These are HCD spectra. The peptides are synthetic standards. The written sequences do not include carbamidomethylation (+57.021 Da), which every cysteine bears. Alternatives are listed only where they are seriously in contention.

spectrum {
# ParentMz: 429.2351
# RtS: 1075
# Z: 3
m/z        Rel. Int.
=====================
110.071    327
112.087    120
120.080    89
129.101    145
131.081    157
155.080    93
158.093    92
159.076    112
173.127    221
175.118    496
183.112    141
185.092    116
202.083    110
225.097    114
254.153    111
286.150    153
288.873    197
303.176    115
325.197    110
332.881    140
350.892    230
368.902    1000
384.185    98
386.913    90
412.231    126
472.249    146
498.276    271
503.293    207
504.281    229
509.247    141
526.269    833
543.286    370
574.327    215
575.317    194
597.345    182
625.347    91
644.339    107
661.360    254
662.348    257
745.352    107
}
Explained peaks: 175.118 (y1 +R), 303.176 (y2 +Q), 503.293 (y4 +SI), 574.327 (y5 +A), 661.360 (y6 +S), 325.197 (b3 +RPA), 412.231 (b4 +S), 526.269 (b5 +N), 625.347 (b6 +V), 158.093 (y1-NH3), 286.150 (y2-NH3), 644.339 (y6-NH3), 472.249 (y9-H2O++), 509.247 (b5-NH3), 498.276 (a5), 597.345 (a6), 112.087 (imm(R-NH3))
ID: RPASNVSASIQR, probability 99%
Chemical formula: C52H92N20O18 | Calculated monoisotopic mass: 1284.6898 Da | Precursor mass error: -5.0 ppm | Share of listed intensity explained: 44% | Bonds covered: 8 of 11